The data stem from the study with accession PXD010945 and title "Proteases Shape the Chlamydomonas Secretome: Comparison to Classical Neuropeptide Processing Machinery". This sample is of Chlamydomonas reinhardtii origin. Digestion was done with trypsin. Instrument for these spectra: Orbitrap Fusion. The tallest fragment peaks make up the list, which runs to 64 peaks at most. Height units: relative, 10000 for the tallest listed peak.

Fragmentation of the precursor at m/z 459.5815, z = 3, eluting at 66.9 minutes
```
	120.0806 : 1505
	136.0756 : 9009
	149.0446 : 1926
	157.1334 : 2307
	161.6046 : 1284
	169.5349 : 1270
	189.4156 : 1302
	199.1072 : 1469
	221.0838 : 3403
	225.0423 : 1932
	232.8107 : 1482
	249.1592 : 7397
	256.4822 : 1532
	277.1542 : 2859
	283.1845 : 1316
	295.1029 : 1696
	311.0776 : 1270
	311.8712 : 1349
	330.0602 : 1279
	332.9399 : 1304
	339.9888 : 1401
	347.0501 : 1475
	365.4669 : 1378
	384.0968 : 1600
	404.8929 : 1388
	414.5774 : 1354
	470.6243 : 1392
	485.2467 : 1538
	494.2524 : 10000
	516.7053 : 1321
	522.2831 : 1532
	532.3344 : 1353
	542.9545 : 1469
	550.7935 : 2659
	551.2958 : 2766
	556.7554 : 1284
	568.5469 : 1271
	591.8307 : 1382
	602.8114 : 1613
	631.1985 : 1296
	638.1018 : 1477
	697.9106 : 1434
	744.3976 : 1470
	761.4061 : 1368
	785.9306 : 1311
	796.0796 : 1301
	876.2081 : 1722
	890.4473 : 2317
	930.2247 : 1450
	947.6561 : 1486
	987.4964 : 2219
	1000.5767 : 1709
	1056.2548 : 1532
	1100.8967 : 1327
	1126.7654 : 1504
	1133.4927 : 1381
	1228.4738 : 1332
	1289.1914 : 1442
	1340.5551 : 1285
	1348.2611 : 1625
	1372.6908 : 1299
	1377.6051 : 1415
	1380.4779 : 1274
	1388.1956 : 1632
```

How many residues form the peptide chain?
The peptide is 11 residues long.

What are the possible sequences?
YLLPEEDLKEK
Conf.: confident

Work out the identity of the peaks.
imm. Y	136.0756
a2	249.1592
b2	277.1542
y8-H2O(2+)	485.2467
y8(2+)	494.2524
y9(2+)	550.7935
b9(2+)	551.2958
y6	761.4061
y7	890.4473
y8	987.4964

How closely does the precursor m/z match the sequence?
Compared with the calculated m/z (459.5818), the error amounts to -0.6 ppm.

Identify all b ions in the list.
b2 and b9.